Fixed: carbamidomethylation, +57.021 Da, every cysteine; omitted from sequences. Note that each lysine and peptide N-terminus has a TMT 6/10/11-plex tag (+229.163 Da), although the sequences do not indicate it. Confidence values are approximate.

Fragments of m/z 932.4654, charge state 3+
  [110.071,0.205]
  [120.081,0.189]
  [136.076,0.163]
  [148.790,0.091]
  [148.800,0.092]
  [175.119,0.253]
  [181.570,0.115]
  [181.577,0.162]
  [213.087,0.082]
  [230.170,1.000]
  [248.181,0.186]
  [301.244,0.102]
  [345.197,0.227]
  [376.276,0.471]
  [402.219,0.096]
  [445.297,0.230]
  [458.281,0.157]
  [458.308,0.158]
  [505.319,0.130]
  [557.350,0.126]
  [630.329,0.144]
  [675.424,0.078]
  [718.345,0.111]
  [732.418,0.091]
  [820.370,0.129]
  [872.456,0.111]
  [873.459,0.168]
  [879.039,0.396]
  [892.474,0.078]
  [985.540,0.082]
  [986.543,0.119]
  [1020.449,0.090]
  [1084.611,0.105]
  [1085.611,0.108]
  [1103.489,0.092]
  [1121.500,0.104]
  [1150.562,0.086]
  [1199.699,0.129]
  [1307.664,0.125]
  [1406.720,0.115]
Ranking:
* M(+15.99)AEDQAETIANLIEECGGLEK	strong, 90%
Modified residues: oxidation on M1
Chemical formula: C111[13C]8H197N27[15N]2O43S2
Theoretical neutral mass: 2794.3771 Da
Mass error: -1.0 ppm
Backbone bonds with an ion: 8 of 20
Protein match: Importin subunit alpha-3 (Kpna4, O35343)
Protein's organism: Mus musculus
Residues whose order the peaks leave open: M1-Q5, A6-E7, I9-I13, C16-G17, G18-L19
Annotated peaks:
230.17,cleaved tag
376.28,y1
505.32,y2
675.42,y4
820.37,b5
892.47,y6
1020.45,b7
1103.49,b8-H2O
1121.50,b8
1150.56,y8

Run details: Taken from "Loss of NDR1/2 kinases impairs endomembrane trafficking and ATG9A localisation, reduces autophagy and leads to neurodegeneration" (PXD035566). Sample organism: Mus musculus. Experimental condition: strain: C57BL/6J background; material: hippocampus; time: postnatal day 20; extract: total proteome (phospho-enrichment flow-through), high-pH reversed-phase fraction; tmt mix: 5 control and 5 Ndr1/2 double knockout hippocampi; fraction: high-pH fraction 4. Enzyme: trypsin. Fragmentation by HCD; spectra measured on Orbitrap Eclipse.